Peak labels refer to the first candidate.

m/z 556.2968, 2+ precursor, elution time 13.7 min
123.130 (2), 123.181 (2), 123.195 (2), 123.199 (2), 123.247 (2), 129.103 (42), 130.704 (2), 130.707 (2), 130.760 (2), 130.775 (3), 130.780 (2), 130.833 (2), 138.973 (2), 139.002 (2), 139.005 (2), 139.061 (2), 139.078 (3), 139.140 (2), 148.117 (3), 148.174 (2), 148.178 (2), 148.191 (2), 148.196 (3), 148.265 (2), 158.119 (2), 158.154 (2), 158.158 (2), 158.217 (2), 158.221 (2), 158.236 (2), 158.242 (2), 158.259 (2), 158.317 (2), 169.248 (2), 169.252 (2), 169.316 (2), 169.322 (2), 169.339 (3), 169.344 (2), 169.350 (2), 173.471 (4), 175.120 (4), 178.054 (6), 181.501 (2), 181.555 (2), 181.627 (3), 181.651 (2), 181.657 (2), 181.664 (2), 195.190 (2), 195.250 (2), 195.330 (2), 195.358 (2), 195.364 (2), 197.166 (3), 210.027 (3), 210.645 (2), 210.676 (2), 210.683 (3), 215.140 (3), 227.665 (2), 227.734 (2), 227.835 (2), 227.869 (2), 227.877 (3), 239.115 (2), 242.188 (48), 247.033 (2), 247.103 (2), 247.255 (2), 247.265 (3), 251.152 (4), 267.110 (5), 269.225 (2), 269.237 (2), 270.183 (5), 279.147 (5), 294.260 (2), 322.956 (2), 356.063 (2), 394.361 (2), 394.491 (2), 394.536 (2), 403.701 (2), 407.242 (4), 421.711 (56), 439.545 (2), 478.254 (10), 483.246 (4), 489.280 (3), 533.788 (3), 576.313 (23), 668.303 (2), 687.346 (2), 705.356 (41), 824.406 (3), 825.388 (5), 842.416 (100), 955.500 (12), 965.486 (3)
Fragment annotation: {"y1 +R": 175.120, "y4 +SNL": 489.280, "y5 +S": 576.313, "y6 +E": 705.356, "y7 +H": 842.416, "y7++": 421.711, "y8 +I": 955.500, "y8++": 478.254, "b2 +(+57.02)-VI": 270.183, "b3 +H": 407.242, "y6-H2O": 687.346, "y7-NH3": 825.388, "a1": 129.103, "a2": 242.188, "int HE-CO": 239.115, "int IH": 251.152, "int HE": 267.110}
Candidates, best first:
- (+57.02)-VIHESSNLR (confidence 75%)

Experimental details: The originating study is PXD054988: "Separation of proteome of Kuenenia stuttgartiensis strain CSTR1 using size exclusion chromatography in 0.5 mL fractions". organism=Candidatus Kuenenia stuttgartensis. The sample: run type: fraction series; strain: CSTR1; material: cell extract; extract: size exclusion fraction F18 (0.5 mL); fraction: F18. The sample was digested using trypsin. Fragment spectra were generated by HCD and measured on Orbitrap Fusion.